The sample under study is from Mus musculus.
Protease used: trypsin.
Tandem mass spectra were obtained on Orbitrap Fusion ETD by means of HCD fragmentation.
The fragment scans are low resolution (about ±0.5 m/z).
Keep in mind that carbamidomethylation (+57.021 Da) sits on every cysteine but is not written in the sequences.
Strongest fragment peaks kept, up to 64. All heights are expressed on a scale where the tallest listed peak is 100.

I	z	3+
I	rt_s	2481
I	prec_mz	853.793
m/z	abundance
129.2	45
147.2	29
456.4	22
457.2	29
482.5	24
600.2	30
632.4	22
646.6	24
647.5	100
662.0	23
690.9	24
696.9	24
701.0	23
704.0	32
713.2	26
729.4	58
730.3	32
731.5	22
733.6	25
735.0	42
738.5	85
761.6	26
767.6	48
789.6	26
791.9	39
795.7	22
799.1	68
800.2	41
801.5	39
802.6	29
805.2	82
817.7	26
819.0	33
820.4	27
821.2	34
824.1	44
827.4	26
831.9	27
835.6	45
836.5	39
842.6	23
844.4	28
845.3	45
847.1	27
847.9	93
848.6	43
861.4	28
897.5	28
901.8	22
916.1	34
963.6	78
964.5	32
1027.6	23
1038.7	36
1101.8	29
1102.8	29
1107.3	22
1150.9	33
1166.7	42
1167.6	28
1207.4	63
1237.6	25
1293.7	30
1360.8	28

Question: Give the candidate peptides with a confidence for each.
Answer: VSCHGLLDRDTLTKPHPCVLLK [almost certain]

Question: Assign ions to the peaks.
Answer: 147.2 is y1, 632.4 is y5, 729.4 is y6, 963.6 is y8, 482.5 is y8^2, 704.0 is y12^2, 761.6 is y13^2, 897.5 is y15^2, 1107.3 is y19^2, 738.5 is y19^3, 791.9 is y20^3, 821.2 is y21^3, 735.0 is b13^2, 799.1 is b14^2, 916.1 is b16^2, 696.9 is b18^3, 1150.9 is b20^2, 1207.4 is b21^2, 805.2 is b21^3, 129.2 is y1-18, 456.4 is a4, 767.6 is b7 or b20^3, 1038.7 is b9 or y18^2, 730.3 is y6 13C, 964.5 is y8 13C

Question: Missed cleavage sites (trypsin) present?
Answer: n = 1; after R9.

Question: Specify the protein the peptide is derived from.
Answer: Copine-6 (Cpne6, Q9Z140), residues 26 to 47.